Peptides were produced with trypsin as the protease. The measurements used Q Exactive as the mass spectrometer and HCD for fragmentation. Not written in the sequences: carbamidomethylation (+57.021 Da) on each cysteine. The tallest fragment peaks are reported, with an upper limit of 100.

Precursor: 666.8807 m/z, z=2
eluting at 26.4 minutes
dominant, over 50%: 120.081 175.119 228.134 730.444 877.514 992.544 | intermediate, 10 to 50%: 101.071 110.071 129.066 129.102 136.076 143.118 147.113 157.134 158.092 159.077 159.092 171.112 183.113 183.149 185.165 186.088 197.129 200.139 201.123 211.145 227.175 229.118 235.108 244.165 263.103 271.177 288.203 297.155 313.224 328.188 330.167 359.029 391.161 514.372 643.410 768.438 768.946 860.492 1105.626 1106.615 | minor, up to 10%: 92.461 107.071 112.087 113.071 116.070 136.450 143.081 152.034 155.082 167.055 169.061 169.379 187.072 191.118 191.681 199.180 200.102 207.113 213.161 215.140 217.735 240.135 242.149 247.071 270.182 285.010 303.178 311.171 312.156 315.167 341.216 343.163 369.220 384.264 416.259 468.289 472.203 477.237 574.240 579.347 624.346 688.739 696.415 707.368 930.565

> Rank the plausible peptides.
* AGVIDFSELLLR [very strong]

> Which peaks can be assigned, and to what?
[(101.07, "a2"), (112.09, "imm(R-NH3)"), (120.08, "imm(F)"), (129.07, "b2"), (158.09, "y1-NH3"), (175.12, "y1"), (185.17, "int. VI-CO"), (199.18, "int. LL-CO"), (200.14, "a3"), (201.12, "int. ID-CO"), (207.11, "int. FS-CO"), (213.16, "int. VI"), (227.18, "int. LL"), (228.13, "b3"), (229.12, "int. ID"), (235.11, "int. FS"), (263.10, "int. DF"), (270.18, "int. GVI"), (271.18, "y2-NH3"), (288.20, "y2"), (312.16, "int. SEL-H2O"), (313.22, "a4"), (328.19, "int. VID"), (330.17, "int. SEL"), (341.22, "b4"), (384.26, "y3-NH3"), (477.24, "int. FSEL"), (514.37, "y4"), (643.41, "y5"), (730.44, "y6"), (860.49, "y7-NH3"), (877.51, "y7"), (992.54, "y8"), (1105.63, "y9")]

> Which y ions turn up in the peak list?
y1, y2, y4, y5, y6, y7, y8 and y9.